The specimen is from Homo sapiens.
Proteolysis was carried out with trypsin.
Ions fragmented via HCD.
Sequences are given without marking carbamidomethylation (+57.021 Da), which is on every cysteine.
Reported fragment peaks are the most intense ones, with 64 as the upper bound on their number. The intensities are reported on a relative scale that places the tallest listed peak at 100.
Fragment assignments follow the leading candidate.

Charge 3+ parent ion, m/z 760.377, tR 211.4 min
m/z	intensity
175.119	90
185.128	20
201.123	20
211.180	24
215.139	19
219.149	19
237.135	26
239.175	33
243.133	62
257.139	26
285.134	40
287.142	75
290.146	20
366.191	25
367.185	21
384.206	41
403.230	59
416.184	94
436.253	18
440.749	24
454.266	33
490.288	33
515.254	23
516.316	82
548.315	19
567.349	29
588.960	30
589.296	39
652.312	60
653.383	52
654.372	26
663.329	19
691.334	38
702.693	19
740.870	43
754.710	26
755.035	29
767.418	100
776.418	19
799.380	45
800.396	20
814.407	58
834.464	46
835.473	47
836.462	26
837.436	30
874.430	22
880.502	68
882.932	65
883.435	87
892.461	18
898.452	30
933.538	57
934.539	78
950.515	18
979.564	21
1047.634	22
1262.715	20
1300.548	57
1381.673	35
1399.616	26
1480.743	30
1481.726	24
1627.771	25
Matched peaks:
y6	767.418
b3	416.184
y1	175.119
y15^2 13C	883.435
y4	516.316
b2	287.142
y7	880.502
y15^2	882.932
internal LE	243.133
b5	652.312
y3	403.230
y14^2	814.407
b11	1300.548
b6	799.380
y13^2	740.870
y6^2	384.206
internal HF	285.134
y12^2	691.334
y12	1381.673
y8^2	490.288
y13	1480.743
b7	898.452
p-NH3^3	754.710
b12	1399.616
internal HF-CO	257.139
internal VH	237.135
y7^2	440.749
b4	515.254
y15-NH3^2	874.430
y8	979.564
y2	290.146
internal LE-CO	215.139
y18^3	702.693
Best hit: [Acetyl]-MLEVHFVGDDDVLNHILDR
Assignment confidence: 99%
Other possibilities: none close
Modifications: acetylation on the N-terminus
Formula: C100H155N27O32S
Theoretical neutral mass: 2278.1052 Da
Intensity explained: 63%
Cleavages seen: 14 of 18
From protein: Origin recognition complex subunit 2 (ORC2, Q13416)
Species: Homo sapiens